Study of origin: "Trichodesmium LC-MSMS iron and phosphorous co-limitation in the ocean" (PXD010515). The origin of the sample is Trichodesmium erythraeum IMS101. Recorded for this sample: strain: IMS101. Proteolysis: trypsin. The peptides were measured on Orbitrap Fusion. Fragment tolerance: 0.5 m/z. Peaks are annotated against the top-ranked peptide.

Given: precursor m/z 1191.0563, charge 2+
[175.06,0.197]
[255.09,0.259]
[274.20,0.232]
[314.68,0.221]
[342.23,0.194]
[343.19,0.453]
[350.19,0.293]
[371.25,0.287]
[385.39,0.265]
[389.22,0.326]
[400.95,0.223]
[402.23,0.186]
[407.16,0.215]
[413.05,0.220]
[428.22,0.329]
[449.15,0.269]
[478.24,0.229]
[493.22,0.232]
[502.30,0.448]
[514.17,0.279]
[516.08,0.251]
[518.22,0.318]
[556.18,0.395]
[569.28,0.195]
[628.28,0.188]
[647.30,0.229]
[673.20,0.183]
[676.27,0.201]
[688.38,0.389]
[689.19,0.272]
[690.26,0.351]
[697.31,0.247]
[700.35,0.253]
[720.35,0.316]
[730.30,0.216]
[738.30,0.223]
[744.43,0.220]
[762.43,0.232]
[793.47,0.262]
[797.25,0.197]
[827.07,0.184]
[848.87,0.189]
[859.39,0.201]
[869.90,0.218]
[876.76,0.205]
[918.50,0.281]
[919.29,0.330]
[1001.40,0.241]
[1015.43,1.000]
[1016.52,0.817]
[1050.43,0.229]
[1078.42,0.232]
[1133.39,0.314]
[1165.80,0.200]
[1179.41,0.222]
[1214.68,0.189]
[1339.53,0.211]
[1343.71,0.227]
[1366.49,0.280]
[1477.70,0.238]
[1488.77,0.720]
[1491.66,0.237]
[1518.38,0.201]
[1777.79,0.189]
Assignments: [(389.22, "y3+ +ELK"), (502.30, "y4+ +I"), (688.38, "y6+ +GE"), (918.50, "y8+ +DD"), (1015.43, "y9+ +P"), (1477.70, "y13+"), (449.15, "b4+"), (1366.49, "b13+"), (371.25, "y3-H2O+"), (730.30, "y13-H2O++"), (478.24, "a5+"), (1016.52, "y9+ iso1")]
Candidates, best first:
1) TMSEGVGELIGEYPDDGEIELK, 0.90
Calculated monoisotopic mass: 2380.0992 Da | Precursor mass error: -0.5 ppm | Matched intensity: 27% | Backbone bonds with an ion: 7 of 21 | Protein: SPFH domain, Band 7 family protein (Tery_4181, Q10X38) | Residues: 245-266 | Order not shown by the fragments: T1-E4, G5-L9, I10-Y13, G17-E18, E20-K22